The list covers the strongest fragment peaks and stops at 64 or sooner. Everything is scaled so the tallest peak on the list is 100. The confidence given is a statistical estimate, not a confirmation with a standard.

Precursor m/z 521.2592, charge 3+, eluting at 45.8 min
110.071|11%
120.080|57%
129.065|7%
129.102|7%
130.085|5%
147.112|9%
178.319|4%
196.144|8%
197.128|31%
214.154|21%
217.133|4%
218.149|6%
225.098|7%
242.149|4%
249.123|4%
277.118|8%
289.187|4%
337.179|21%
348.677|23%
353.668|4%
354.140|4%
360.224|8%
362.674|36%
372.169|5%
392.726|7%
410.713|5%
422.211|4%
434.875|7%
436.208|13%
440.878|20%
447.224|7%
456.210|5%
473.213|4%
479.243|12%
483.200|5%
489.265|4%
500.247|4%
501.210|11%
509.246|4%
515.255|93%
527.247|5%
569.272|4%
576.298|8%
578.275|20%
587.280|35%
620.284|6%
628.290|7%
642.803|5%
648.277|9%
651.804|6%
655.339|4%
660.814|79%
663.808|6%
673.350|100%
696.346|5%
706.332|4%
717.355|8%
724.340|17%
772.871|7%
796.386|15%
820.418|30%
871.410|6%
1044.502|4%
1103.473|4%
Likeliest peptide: QIFESHFPSEAAAK [confident, 99%]
Formula: C71H104N18O22
Calculated mass: 1560.7573 Da
Mass error: -1.0 ppm
Matched intensity: 79%
Cleavages seen: 13 of 13
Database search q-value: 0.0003
Measured neutral mass: 1560.756 Da
Order not shown by the fragments: none
Fragment ions:
110.07 → H immonium
120.08 → F immonium
129.10 → y1-H2O+
130.09 → y1-NH3+
147.11 → y1+
214.15 → a2+
218.15 → y2+
225.10 → int SH
242.15 → b2+
249.12 → int FE-CO
277.12 → int FE
289.19 → y3+
337.18 → y7++
354.14 → int ESH
360.22 → y4+
362.67 → b6-H2O++
410.71 → y8++
436.21 → b7-H2O++
440.88 → y12+++
456.21 → int PSEAA
479.24 → y9++
489.27 → y5+
500.25 → b4-H2O+
501.21 → int FESH
515.26 → parent-H2O+++
527.25 → int PSEAAA
576.30 → y6+
578.28 → y11-H2O++
587.28 → y11++
628.29 → b11-H2O++
651.80 → y12-H2O++
655.34 → y7-H2O+
660.81 → y12++
663.81 → b12-H2O++
673.35 → y7+
717.36 → y13++
724.34 → b6-H2O+
820.42 → y8+
871.41 → b7-H2O+
1044.50 → y10+

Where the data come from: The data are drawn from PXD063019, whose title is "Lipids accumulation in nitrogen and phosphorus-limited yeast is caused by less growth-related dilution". Species listed for the study: Yarrowia lipolytica and Rhodotorula toruloides. Experimental condition: strain: IFO0880; material: cells; method: label-free data-dependent acquisition, Orbitrap Fusion Lumos. Digested with trypsin. MS/MS fragmentation: HCD.